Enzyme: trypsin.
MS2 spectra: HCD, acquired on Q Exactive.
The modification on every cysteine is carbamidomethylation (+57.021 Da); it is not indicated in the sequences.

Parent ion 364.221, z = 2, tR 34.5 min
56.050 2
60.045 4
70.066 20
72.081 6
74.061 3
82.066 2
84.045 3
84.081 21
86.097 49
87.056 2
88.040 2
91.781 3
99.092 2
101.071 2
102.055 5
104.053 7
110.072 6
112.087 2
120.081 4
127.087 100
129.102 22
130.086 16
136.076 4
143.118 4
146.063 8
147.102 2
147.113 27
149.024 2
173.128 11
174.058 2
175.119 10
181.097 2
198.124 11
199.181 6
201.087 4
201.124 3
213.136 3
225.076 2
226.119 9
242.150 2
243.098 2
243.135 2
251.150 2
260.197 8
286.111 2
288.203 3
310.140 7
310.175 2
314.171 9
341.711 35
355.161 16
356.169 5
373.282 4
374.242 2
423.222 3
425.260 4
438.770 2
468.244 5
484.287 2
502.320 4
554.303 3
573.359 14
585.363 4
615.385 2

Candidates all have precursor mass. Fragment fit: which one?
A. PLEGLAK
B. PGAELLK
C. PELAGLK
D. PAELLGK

Option B: PGAELLK.

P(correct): 0.95
Peak labels: 70.066 = P immonium, 84.045 = E-H2O immonium, 84.081 = K-NH3 immonium, 86.097 = L/I immonium, 102.055 = E immonium, 127.087 = a2+, 129.102 = y1-H2O+, 130.086 = y1-NH3+, 147.113 = y1+, 198.124 = a3+, 201.087 = AE internal, 226.119 = b3+, 243.135 = EL internal, 260.197 = y2+, 314.171 = AEL internal, 355.161 = b4+, 373.282 = y3+, 468.244 = b5+, 502.320 = y4+, 573.359 = y5+